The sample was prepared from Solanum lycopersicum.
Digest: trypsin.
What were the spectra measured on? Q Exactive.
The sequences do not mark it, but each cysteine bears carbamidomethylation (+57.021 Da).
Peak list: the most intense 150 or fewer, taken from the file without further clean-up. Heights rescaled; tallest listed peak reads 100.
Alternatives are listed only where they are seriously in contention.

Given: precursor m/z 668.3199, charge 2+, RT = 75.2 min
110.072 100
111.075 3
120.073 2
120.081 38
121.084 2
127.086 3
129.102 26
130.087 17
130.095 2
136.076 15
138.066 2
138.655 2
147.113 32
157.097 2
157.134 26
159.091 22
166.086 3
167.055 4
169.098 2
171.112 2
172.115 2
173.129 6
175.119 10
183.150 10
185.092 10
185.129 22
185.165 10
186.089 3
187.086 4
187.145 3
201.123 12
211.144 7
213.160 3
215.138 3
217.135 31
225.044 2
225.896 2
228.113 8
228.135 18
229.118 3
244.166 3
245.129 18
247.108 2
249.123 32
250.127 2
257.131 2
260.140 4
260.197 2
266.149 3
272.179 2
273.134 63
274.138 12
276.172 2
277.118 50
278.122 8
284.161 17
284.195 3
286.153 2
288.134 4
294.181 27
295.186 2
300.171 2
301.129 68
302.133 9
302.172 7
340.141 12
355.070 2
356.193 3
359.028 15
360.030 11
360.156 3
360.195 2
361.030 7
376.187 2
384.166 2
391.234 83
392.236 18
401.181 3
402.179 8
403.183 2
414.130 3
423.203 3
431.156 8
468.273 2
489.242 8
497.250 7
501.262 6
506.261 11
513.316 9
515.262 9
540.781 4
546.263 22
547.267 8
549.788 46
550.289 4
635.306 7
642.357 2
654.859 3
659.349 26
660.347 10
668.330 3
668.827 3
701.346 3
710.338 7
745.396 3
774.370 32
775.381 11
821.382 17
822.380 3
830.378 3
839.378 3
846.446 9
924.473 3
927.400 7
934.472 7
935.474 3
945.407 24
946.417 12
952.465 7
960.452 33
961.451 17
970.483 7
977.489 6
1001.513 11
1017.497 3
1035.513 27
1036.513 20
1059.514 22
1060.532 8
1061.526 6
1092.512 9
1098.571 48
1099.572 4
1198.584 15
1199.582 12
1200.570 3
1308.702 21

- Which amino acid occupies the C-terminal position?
  Arginine [R].

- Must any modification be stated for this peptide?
  No modifications to list.

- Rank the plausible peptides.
  FEVWDLGGQER (0.99)

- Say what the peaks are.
  immonium F 120.08, immonium F 13C 121.08, immonium W 159.09, y1+ 175.12, int LGG 228.14, a2+ 249.12, a2+ 13C 250.13, b2+ 277.12, b2+ 13C 278.12, y2-H2O+ 286.15, int LGGQ 356.19, b3+ 376.19, int VWD 401.18, y4+ 489.24, y5+ 546.26, y5+ 13C 547.27, y6+ 659.35, y6+ 13C 660.35, y7+ 774.37, y8+ 960.45, y8+ 13C 961.45, y9+ 1059.51

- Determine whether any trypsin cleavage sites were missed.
  Missed cleavages: none.

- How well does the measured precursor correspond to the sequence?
  From the calculated m/z, 668.3200, an error of -0.2 ppm follows.